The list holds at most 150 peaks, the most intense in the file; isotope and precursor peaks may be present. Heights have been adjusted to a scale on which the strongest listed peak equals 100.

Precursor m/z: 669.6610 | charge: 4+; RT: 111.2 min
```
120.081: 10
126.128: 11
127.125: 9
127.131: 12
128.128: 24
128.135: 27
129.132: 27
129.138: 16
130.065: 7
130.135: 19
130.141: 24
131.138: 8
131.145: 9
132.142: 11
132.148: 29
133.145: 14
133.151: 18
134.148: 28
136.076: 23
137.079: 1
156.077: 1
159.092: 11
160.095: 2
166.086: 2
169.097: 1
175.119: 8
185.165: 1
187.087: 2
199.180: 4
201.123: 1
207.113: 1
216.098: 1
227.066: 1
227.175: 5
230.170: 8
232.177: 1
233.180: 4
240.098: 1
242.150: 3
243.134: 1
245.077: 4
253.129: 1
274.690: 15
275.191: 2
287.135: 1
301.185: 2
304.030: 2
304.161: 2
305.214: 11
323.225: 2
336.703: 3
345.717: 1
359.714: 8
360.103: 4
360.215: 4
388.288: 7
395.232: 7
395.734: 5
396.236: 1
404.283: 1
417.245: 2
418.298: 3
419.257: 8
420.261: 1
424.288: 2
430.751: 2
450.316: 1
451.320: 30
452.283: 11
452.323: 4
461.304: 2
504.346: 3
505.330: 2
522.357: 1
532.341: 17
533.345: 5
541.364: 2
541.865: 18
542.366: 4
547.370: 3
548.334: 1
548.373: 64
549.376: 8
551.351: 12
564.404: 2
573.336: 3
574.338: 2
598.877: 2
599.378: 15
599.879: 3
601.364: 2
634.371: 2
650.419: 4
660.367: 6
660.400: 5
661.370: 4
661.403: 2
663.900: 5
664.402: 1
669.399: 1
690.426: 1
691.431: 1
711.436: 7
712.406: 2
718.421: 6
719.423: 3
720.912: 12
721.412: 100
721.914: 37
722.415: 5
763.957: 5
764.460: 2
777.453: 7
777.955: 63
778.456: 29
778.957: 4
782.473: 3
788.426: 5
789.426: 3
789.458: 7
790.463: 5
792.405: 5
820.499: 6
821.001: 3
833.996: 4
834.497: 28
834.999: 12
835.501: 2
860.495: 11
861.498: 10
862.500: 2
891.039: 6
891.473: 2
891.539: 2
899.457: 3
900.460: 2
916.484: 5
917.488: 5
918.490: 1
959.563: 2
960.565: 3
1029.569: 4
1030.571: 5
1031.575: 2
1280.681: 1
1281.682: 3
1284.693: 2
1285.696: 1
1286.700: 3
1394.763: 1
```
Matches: {"(+304.21)-FVVK(+304.21)DEDLILLAYPK(+304.21)": "99%"}
Chemical formula: C109[13C]21H210N20[15N]6O32; Calculated monoisotopic mass: 2674.6131 Da; Mass error: +0.7 ppm; Explained intensity: 72%; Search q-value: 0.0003; Measured neutral mass: 2674.615 Da; Order not shown by the fragments: none
Marked peaks:
ion	m/z
F immonium	120.08
reporter	126.13
reporter	127.13
reporter	127.13
reporter	128.13
reporter	128.14
reporter	129.13
reporter	129.14
reporter	130.14
reporter	130.14
reporter	131.14
reporter	131.15
reporter	132.14
reporter	132.15
reporter	133.15
reporter	133.15
reporter	134.15
Y immonium	136.08
Y immonium isotope	137.08
int. LI-CO	199.18
int. DE-H2O	227.07
int. LI	227.18
int. DE	245.08
y2++	274.69
y2++ isotope	275.19
cleaved tag	305.21
int. DED	360.10
a1	424.29
y1	451.32
b1	452.28
y1 isotope	452.32
b4++	541.87
b4++ isotope	542.37
int. K(+304.21)D	548.33
y2	548.37
y2 isotope	549.38
b2	551.35
b5++	599.38
b5++ isotope	599.88
b3	650.42
b6++	663.90
b6++ isotope	664.40
y3	711.44
b7-H2O++	712.41
b7++	721.41
b7++ isotope	721.91
b7++ 2nd isotope	722.42
y4-H2O	764.46
b8++	777.96
b8++ isotope	778.46
b8++ 2nd isotope	778.96
y4	782.47
int. K(+304.21)DED	792.41
b9++	834.50
b9++ isotope	835.00
b9++ 2nd isotope	835.50
b10++	891.04
b10++ isotope	891.54

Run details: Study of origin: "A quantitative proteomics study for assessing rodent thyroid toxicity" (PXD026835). Organism(s): Rattus norvegicus. Sample details: strain: Wistar (RjHan:WI), male; material: liver; fraction: 1. Digestion was done with trypsin. Peptides were fragmented with HCD and the spectra were recorded on Q Exactive HF.